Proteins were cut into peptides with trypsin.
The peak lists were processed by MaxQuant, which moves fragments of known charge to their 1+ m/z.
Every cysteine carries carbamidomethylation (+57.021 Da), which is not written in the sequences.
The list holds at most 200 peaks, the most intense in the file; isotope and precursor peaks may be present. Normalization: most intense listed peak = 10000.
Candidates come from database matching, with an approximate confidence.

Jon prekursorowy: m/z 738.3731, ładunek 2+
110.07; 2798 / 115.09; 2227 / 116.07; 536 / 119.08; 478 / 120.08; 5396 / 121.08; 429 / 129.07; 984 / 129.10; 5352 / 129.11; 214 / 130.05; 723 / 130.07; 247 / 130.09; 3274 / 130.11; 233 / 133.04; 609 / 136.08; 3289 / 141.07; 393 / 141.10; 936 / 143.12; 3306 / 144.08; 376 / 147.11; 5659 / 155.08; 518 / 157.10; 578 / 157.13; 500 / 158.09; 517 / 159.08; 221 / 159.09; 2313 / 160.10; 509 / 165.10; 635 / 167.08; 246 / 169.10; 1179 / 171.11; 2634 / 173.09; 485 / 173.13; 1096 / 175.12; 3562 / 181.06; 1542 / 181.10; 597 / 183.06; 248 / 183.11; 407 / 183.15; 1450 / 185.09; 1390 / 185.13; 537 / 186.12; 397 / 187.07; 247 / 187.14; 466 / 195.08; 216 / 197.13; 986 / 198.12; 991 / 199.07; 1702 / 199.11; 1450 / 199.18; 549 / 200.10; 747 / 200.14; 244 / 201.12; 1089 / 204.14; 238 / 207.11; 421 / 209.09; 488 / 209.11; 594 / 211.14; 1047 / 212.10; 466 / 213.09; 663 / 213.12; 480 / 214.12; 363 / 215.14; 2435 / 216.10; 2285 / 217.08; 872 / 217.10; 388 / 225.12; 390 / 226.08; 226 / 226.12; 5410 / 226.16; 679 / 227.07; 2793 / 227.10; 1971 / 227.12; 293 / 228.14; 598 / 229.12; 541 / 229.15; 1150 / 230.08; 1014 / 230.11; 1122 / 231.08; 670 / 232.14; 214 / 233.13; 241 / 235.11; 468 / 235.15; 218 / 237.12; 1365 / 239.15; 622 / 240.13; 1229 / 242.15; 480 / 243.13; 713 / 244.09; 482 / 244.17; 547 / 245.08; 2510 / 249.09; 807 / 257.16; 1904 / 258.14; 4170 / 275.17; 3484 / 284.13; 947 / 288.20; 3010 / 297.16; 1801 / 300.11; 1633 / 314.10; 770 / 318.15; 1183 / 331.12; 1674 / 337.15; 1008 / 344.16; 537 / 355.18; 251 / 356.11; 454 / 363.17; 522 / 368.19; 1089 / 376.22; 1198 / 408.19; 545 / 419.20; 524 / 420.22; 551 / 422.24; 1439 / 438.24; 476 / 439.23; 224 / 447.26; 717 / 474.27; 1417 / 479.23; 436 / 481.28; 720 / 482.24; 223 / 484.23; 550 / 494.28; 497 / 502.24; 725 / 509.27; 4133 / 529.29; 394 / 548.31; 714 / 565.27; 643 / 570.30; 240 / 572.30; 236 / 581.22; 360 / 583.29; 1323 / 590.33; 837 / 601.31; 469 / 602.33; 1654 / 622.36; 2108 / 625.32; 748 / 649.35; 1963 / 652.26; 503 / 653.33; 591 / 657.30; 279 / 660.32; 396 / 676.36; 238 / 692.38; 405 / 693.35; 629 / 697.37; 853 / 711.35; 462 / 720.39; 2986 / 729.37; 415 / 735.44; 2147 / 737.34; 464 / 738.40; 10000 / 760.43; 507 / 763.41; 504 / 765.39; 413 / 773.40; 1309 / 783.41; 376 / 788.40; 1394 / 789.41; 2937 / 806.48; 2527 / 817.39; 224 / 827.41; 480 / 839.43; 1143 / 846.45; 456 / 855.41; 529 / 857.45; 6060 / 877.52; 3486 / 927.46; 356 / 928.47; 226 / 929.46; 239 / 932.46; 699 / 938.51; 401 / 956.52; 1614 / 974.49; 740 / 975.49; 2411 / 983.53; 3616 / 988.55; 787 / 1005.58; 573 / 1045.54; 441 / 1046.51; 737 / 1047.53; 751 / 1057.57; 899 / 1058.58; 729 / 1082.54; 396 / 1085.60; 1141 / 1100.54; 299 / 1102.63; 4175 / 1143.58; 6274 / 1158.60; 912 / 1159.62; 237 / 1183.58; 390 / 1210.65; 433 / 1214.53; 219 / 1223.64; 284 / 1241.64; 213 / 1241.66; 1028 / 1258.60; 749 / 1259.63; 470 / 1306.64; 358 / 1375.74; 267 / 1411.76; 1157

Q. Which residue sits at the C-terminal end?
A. K, lysine.

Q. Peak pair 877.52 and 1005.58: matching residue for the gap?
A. The gap equals 128.06 and corresponds to glutamine (Q), which has a residue mass of 128.06.

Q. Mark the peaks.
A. y1 +K 147.11 | y2 +Q 275.17 | y3 +F 422.24 | y4 +S 509.27 | y5 +L 622.36 | y6 +L 735.44 | y7 +A 806.48 | y8 +A 877.52 | y9 +Q 1005.58 | y10 +P 1102.63 | b2 +ED 245.08 | y1-H2O 129.10 | y1-NH3 130.09 | y2-H2O 257.16 | y2-NH3 258.14 | y9-NH3 988.55 | y9-H2O(2+) 494.28 | y10-NH3 1085.60 | b2-H2O 227.07 | b3-H2O 356.11 | b5-H2O 581.22 | b6-H2O 652.26 | a2 217.08 | parent-H2O(2+) 729.37 | int(PQA) 297.16 | int(SFQ) 363.17 | int(PQAA) 368.19 | int(PQAAL) 481.28 | imm(F) 120.08 | imm(F) isotope 121.08

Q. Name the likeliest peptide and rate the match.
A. {"EDEPQAALLSFQK": "very high"}

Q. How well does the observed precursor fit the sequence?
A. Theoretical m/z = 738.3725, thus error = +0.9 ppm.

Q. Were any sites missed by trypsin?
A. No missed cleavages.

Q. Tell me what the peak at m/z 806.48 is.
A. The peak at m/z 806.48 is the ion y7, which here means the last 7 residues (ALLSFQK), charge 1+.

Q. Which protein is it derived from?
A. COP9 signalosome complex subunit 2 (LOC118275954, A0A2H1W8R0, Spodoptera frugiperda), residues 44 to 56; number of other genes with the same peptide: 1.